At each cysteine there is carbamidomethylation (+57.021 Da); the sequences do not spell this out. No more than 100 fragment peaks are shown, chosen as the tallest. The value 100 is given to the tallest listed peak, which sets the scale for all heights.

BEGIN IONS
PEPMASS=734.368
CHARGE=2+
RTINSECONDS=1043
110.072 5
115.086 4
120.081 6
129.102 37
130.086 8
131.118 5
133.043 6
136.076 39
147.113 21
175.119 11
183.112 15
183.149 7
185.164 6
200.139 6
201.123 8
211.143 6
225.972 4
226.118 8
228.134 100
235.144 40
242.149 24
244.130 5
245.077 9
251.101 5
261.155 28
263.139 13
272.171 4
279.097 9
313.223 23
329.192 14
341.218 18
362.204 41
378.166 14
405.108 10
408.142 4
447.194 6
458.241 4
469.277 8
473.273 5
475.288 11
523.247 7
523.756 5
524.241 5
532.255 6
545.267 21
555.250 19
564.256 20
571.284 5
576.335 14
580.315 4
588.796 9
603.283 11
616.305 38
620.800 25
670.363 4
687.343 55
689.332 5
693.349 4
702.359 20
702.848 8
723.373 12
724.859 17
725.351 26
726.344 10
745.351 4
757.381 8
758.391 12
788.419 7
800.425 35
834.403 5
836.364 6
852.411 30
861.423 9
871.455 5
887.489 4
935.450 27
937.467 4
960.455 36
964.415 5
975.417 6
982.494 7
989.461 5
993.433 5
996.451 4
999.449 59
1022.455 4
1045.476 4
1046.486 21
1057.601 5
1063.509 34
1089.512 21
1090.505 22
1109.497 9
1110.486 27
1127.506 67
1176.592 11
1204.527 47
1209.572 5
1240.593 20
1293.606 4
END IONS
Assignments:
| m/z | ion |
|---|---|
| 147.113 | y1 +K |
| 261.155 | y2 +N |
| 362.204 | y3 +T |
| 475.288 | y4 +L |
| 576.335 | y5 +T |
| 723.373 | y6 +M(+15.99) |
| 852.411 | y7 +E |
| 999.449 | y8 +M(+15.99) |
| 1127.506 | y9 +Q |
| 564.256 | y9^2 |
| 1240.593 | y10 +I |
| 620.800 | y10^2 |
| 228.134 | b3 +AGV |
| 341.218 | b4 +I |
| 469.277 | b5 +Q |
| 745.351 | b7 +M(+15.99)E |
| 993.433 | b9 +M(+15.99)T |
| 129.102 | y1-H2O |
| 130.086 | y1-NH3 |
| 244.130 | y2-NH3 |
| 788.419 | y7-CH4SO |
| 834.403 | y7-H2O |
| 935.450 | y8-CH4SO |
| 1063.509 | y9-CH4SO |
| 1109.497 | y9-H2O |
| 1110.486 | y9-NH3 |
| 532.255 | y9-CH4SO^2 |
| 555.250 | y9-H2O^2 |
| 1176.592 | y10-CH4SO |
| 588.796 | y10-CH4SO^2 |
| 200.139 | a3 |
| 313.223 | a4 |
| 702.359 | parent-CH4SO^2 |
| 725.351 | parent-H2O^2 |
| 242.149 | internal-IQ |
Possible identities: {"AGVIQM(+15.99)EM(+15.99)TLTNK": 0.90}
Modifications: oxidation on M6 and oxidation on M8; Formula: C60H106N16O22S2; Share of listed intensity explained: 52%; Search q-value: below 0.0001; Neutral mass: 1466.721 Da

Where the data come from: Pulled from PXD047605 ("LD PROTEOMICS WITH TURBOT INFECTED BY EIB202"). Source organism: Scophthalmus maximus. Liver homogenised in sucrose buffer, lipid droplets purified by ultracentrifugation and washing, proteins extracted; 4D label-free LC-MS/MS on Q Exactive HF. Proteolytic enzyme: trypsin. Data were collected with HCD fragmentation on Q Exactive HF.